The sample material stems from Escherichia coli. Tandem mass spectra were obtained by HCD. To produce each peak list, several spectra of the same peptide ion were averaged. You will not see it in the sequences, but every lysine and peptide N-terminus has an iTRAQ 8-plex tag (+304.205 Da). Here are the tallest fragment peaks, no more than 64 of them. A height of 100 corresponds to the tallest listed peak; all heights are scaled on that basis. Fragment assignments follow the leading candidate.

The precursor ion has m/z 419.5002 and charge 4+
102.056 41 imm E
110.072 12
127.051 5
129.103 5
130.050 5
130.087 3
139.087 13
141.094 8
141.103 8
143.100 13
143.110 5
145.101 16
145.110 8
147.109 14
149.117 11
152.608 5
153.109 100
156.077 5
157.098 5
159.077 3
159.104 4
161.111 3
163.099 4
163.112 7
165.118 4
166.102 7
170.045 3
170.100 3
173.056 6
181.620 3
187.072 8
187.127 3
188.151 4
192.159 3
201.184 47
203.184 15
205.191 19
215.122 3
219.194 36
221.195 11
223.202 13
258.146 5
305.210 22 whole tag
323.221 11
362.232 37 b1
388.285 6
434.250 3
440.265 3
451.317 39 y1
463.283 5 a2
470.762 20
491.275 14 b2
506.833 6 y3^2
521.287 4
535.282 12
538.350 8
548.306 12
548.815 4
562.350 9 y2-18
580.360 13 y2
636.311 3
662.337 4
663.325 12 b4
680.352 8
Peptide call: GEGDKEK
Match confidence: 0.99
Modifications: only the fixed ones; Organism: Escherichia coli